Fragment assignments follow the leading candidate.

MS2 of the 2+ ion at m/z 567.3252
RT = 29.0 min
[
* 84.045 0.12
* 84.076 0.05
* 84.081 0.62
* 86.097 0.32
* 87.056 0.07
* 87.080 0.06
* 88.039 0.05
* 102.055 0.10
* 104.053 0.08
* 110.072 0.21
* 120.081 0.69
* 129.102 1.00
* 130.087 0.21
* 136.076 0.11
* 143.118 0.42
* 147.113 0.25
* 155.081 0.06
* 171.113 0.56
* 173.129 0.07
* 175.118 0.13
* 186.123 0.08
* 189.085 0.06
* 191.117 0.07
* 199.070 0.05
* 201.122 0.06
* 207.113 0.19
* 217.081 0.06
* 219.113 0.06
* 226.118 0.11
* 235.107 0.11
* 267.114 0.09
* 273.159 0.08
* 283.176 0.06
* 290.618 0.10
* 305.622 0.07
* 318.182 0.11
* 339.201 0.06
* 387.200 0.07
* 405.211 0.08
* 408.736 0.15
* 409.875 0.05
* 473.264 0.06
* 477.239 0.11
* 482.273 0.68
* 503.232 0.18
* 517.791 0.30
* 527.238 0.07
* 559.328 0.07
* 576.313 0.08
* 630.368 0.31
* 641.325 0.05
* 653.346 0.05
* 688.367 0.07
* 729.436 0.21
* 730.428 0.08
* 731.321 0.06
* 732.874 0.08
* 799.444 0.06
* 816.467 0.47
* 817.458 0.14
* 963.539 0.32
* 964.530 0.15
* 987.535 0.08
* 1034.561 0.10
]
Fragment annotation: y1 147.113 | y5 559.328 | y6 630.368 | y7 729.436 | y8 816.467 | y8^2+ 408.736 | y9 963.539 | y9^2+ 482.273 | y10 1034.561 | y10^2+ 517.791 | b2 171.113 | b3 318.182 | b4 405.211 | b10 987.535 | y1-18 129.102 | y1-17 130.087 | y8-17 799.444 | y9-18^2+ 473.264 | b4-18 387.200 | a2 143.118 | int AF-28 191.117 | int FS-28 207.113 | int AF 219.113 | int FS 235.107 | imm Q-17 84.045 | imm K-17 84.081 | imm F 120.081
Top hit: VAFSVARAGQK
Confidence: 99%
Modified residues: none | Theoretical neutral mass: 1132.6353 Da | Error: +0.5 ppm | Share of listed intensity explained: 69% | Cleavages seen: 7 of 10 | From protein: Large ribosomal subunit protein uL3 (Rpl3, P27659)

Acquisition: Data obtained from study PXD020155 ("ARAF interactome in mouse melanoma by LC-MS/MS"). Taxonomy: Mus musculus. Proteolytic enzyme: trypsin. The fragmentation method was HCD, and the measurements were made on Q Exactive HF-X.